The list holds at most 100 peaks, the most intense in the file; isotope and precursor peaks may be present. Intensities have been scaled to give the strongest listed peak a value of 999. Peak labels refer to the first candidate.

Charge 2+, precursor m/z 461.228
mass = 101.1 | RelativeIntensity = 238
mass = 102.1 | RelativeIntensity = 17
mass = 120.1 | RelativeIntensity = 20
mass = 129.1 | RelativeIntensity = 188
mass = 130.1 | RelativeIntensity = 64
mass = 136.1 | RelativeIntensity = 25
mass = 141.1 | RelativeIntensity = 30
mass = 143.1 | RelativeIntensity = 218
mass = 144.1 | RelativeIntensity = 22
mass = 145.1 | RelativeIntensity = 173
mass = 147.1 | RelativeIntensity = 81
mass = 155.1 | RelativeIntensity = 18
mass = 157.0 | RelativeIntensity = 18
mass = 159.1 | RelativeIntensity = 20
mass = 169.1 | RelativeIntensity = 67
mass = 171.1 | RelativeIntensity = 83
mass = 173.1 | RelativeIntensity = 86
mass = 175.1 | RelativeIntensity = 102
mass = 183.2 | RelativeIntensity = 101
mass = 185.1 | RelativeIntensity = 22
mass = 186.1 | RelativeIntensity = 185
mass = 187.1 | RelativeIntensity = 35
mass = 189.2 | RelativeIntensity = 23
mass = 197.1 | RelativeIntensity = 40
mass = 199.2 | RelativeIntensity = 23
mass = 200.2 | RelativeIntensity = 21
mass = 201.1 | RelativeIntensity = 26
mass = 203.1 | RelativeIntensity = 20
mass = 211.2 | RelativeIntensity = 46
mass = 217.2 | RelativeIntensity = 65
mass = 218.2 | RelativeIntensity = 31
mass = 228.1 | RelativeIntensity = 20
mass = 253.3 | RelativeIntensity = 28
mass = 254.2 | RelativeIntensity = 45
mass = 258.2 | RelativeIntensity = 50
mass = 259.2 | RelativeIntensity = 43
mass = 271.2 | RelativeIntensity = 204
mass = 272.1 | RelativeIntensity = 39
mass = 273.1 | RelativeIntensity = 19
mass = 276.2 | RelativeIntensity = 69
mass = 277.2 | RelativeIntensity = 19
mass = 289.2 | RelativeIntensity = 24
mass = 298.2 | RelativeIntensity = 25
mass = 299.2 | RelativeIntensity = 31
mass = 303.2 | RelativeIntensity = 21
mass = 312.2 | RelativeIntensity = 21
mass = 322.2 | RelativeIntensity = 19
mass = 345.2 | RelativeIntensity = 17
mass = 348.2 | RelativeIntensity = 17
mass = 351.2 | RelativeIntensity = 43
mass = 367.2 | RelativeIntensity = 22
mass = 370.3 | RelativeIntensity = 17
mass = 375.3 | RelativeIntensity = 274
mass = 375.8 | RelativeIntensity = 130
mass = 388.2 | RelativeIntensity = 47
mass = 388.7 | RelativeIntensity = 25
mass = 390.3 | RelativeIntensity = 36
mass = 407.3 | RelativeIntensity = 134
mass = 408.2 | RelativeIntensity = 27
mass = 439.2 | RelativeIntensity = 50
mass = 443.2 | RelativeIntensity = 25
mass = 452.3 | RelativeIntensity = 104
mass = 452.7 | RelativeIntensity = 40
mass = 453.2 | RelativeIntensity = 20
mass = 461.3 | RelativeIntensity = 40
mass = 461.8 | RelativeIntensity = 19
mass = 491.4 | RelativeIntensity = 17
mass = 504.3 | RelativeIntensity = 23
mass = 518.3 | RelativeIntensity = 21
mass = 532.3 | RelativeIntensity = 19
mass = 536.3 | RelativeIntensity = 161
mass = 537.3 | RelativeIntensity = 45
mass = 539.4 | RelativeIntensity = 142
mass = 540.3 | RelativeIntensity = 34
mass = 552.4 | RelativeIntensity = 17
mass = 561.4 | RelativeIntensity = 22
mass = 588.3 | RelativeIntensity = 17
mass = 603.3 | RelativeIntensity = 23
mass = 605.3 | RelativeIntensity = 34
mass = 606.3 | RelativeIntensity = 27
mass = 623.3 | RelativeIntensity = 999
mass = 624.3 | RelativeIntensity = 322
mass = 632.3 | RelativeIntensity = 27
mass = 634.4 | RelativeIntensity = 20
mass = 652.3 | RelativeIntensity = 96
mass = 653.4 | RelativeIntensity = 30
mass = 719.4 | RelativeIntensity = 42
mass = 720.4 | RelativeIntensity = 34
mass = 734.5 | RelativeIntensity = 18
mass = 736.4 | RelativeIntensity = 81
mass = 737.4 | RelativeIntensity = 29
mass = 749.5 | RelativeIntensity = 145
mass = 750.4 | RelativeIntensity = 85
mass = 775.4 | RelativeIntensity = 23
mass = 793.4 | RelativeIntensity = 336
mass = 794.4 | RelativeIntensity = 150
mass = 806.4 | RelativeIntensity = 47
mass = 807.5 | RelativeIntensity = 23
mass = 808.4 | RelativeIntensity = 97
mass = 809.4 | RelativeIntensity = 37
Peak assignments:
m/z 175.1: y1
m/z 276.2: y2
m/z 407.3: y3
m/z 536.3: y4
m/z 623.3: y5
m/z 736.4: y6
m/z 793.4: y7
m/z 129.1: b2
m/z 186.1: b3
m/z 299.2: b4
m/z 258.2: y2-H2O
m/z 390.3: y3-NH3
m/z 518.3: y4-H2O
m/z 605.3: y5-H2O
m/z 775.4: y7-H2O
m/z 101.1: a2
m/z 271.2: a4
m/z 452.3: parent-H2O++
m/z 408.2: y3 M+1
m/z 537.3: y4 M+1
m/z 624.3: y5 M+1
m/z 737.4: y6 M+1
m/z 794.4: y7 M+1
Candidate: GAGLSEMTR
Certainty: very high, 99%
Also possible: none found
Intensity explained: 50%
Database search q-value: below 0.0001
Species: Nitrosopumilus maritimus
Measured neutral mass: 920.441 Da
Residues whose order the peaks leave open: G1-A2

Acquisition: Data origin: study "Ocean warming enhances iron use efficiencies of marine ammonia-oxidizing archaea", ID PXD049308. Sample from Nitrosopumilus maritimus SCM1. Recorded for this sample: strain: SCM1; material: whole cells; medium: trace metal clean medium with 1 mM ammonia. Enzyme used for proteolysis: trypsin. The spectra were recorded on Orbitrap Fusion. Fragments were measured at unit resolution, so match them within 0.5 m/z.